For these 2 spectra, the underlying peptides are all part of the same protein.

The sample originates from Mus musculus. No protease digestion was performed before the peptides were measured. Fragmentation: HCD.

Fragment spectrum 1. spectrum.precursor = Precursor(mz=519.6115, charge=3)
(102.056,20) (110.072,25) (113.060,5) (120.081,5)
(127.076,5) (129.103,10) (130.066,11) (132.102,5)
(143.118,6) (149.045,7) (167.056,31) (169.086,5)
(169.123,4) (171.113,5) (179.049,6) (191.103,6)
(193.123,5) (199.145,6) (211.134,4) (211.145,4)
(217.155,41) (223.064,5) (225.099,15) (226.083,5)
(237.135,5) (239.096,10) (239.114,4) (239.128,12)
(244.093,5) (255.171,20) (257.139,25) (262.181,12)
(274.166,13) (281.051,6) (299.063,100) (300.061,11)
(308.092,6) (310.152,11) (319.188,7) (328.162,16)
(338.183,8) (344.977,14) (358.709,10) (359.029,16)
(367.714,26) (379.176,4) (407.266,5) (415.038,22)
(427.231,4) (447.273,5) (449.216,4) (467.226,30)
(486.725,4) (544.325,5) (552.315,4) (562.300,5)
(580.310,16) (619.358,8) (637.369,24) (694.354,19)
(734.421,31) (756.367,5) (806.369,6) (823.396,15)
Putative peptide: HSIELNEPPLVHTA
Estimated confidence: 0.99
Lower-ranked matches: none close
Peak assignments: y2 191.103 | y3 328.162 | y4 427.231 | y6 637.369 | y6++ 319.188 | y7 734.421 | y7++ 367.714 | b2 225.099 | b3 338.183 | b4 467.226 | b5 580.310 | b6 694.354 | b7 823.396 | y3-H2O 310.152 | y6-H2O 619.358 | y7-H2O++ 358.709 | b4-H2O 449.216 | b5-H2O 562.300 | b7-NH3 806.369 | a5 552.315 | internal-PPLV 407.266 | internal-PLVH 447.273 | internal-PPLVH 544.325 | imm. E 102.056 | imm. H 110.072

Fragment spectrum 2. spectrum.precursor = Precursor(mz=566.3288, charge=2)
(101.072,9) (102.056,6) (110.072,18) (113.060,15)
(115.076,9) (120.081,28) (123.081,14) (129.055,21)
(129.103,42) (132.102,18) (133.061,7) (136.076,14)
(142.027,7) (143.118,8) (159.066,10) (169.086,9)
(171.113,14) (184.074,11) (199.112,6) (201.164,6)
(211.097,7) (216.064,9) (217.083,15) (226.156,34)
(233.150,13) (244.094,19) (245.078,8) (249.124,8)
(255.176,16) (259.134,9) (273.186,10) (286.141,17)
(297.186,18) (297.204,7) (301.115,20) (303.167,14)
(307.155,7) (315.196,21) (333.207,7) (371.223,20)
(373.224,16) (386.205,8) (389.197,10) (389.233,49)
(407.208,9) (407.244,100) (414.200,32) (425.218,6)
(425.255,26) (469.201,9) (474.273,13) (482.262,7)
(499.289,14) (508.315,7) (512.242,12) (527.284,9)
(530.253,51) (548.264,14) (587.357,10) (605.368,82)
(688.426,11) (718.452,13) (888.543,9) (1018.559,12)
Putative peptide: LGDQIPKFTI
Estimated confidence: 0.99
Lower-ranked matches: none close
Peak assignments: y1 132.102 | y2 233.150 | y4 508.315 | y5 605.368 | y6 718.452 | y9 1018.559 | b2 171.113 | b3 286.141 | b4 414.200 | b5 527.284 | y5-H2O 587.357 | a2 143.118 | a4 386.205 | a5 499.289 | internal-GDQ 301.115 | internal-PKF 373.224 | internal-PKFT 474.273 | imm. Q 101.072 | imm. F 120.081

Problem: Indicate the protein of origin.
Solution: Proteasome subunit beta type-6 (Psmb6, Q60692).

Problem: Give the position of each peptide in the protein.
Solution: HSIELNEPPLVHTA (99-112), LGDQIPKFTI (223-232).

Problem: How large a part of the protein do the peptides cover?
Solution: The sequence coverage is 24 of 238 residues, equal to 10%.